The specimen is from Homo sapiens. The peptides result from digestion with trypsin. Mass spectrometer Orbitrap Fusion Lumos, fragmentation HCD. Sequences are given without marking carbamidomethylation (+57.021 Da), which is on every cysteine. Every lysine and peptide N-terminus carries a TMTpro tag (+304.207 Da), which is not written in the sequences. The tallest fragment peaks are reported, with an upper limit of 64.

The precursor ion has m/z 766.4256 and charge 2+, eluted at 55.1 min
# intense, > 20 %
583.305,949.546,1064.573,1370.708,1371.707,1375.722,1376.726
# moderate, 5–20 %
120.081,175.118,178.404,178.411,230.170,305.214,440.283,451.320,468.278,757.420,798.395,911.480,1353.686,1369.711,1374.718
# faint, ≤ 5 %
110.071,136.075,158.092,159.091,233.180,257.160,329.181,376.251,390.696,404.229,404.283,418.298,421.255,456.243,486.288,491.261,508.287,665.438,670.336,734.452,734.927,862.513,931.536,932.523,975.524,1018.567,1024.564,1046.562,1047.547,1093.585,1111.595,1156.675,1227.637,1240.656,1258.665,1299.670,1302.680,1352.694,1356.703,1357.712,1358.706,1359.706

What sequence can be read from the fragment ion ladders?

Precursor at m/z 766.4256 and 2+, hence neutral mass 1530.837 Da.

Reading the y ions from the C-terminus, with water plus a proton (19.018) as the start:
y1 175.118: +156.100 = R
y3 421.255: +246.137 = possibly F + V (order not shown)
y4 508.287: +87.032 = S
y6 734.452: +226.165 = tentatively L/I + L/I
y7 862.513: +128.061 = Q
y8 949.546: +87.033 = S
y9 1064.573: +115.027 = tentatively D
Last y ion to whole peptide (MH+): 467.27 = Y with the terminal +304.21

The b ions, taken from the N-terminus, build up from a proton (1.007):
b1 468.278: +467.271 = Y with the terminal +304.21
b2 583.305: +115.027 = tentatively D
b3 670.336: +87.031 = S
b4 798.395: +128.059 = Q
b5 911.480: +113.085 = L/I
b6 1024.564: +113.084 = L/I
b7 1111.595: +87.031 = S
b8 1258.665: +147.070 = F
Mass difference, last b ion to MH+ minus H2O: 255.17 = possibly R + V (order not shown)

From b 1258.665, y 175.118 and the neutral mass: 99.07 = V

Combined: Y[115.027 Da]SQLLSFVR. These steps give only the mass of each gap. I and L are not distinguished.

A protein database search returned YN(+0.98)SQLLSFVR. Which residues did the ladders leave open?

N(+0.98) accounts for the 115.027 gap (calc. 115.027).
The whole peptide comes to 1530.837 Da, against 1530.837 measured.

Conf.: 0.99
Explained peaks: 120.081: F immonium; 136.075: Y immonium; 158.092: y1-NH3; 175.118: y1; 257.160: y2-NH3; 305.214: tag ion; 329.181: int(SQL); 404.229: y3-NH3; 421.255: y3; 440.283: a1; 468.278: b1; 491.261: y4-NH3; 508.287: y4; 583.305: b2; 670.336: b3; 734.452: y6; 757.420: precursor-H2O^2+; 798.395: b4; 862.513: y7; 911.480: b5; 931.536: y8-H2O; 932.523: y8-NH3; 949.546: y8; 1024.564: b6; 1046.562: y9-H2O; 1047.547: y9-NH3; 1064.573: y9; 1093.585: b7-H2O; 1111.595: b7; 1240.656: b8-H2O; 1258.665: b8